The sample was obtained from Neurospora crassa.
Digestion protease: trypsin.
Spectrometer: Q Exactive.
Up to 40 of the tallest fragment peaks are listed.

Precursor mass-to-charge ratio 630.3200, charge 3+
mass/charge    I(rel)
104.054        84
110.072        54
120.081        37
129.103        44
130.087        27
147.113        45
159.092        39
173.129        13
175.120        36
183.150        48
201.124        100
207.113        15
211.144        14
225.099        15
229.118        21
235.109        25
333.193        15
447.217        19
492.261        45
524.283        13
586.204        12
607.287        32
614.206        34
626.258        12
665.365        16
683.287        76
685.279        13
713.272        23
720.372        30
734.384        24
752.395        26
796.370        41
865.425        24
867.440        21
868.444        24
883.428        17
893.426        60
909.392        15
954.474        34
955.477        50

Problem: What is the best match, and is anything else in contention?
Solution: DLSLVHSMIPLGSC[+57.0215]TMK (confidence 0.90)

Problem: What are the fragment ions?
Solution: 104.054 -> M immonium | 110.072 -> H immonium | 129.103 -> y1-H2O | 130.087 -> y1-NH3 | 147.113 -> y1 | 183.150 -> internal IP-CO | 201.124 -> a2 | 211.144 -> internal IP | 225.099 -> internal HS | 229.118 -> b2 | 447.217 -> y8^2+ | 626.258 -> y5 | 665.365 -> b6 | 683.287 -> y6 | 734.384 -> b7-H2O | 752.395 -> b7 | 796.370 -> y7 | 865.425 -> b8-H2O | 883.428 -> b8 | 893.426 -> y8

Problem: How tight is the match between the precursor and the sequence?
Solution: theoretical_mz=630.3158; error=+6.6 ppm.